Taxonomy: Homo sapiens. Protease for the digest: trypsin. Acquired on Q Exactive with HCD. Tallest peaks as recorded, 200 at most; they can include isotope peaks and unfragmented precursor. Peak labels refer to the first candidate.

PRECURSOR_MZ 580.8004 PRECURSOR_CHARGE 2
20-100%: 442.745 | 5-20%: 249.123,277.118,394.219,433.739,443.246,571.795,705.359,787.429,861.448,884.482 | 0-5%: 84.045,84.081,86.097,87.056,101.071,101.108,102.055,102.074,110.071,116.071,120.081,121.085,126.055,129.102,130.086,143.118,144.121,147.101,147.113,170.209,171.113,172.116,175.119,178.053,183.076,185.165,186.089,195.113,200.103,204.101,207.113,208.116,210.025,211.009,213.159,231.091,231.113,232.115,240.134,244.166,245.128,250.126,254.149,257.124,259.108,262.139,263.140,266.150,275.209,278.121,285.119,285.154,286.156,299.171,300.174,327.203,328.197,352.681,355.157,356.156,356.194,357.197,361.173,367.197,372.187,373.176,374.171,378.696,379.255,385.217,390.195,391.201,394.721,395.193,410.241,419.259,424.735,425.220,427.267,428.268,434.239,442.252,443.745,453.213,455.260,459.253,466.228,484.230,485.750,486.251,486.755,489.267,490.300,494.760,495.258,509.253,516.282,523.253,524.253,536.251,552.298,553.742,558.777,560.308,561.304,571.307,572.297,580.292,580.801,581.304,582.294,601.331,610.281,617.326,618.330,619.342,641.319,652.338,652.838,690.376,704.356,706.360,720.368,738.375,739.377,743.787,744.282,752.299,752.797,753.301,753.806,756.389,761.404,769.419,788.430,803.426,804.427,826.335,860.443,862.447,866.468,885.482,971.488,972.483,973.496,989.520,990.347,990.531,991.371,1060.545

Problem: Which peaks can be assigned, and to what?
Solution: imm. E-H2O 84.05, imm. K-NH3 84.08, imm. K 101.11, a1 102.06, imm. F 120.08, imm. F isotope 121.09, y1-H2O 129.10, y1-NH3 130.09, y1 147.11, internal PP 195.11, internal FP 245.13, a2 249.12, a2 isotope 250.13, b2-H2O 259.11, internal PPA 266.15, y2 275.21, b2 277.12, b2 isotope 278.12, b3 374.17, y8-H2O(2+) 385.22, y8(2+) 394.22, y8(2+) isotope 394.72, internal PPAE 395.19, y4 419.26, y9-H2O(2+) 433.74, y9-H2O(2+) isotope 434.24, y9(2+) 442.75, y9(2+) isotope 443.25, y9(2+) 2nd isotope 443.75, b4-H2O 453.21, internal PPAEA 466.23, y5 490.30, y10(2+) 516.28, internal PPAEAG 523.25, precursor-H2O(2+) 571.80, precursor-H2O(2+) isotope 572.30, precursor(2+) 580.80, precursor(2+) isotope 581.30, y6-H2O 601.33, y6 619.34, y7 690.38, y8-H2O 769.42, y8 787.43, y8 isotope 788.43, y9-H2O 866.47, y9 884.48, y9 isotope 885.48

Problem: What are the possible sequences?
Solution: EFPPAEAGSKK
Confidence: 99%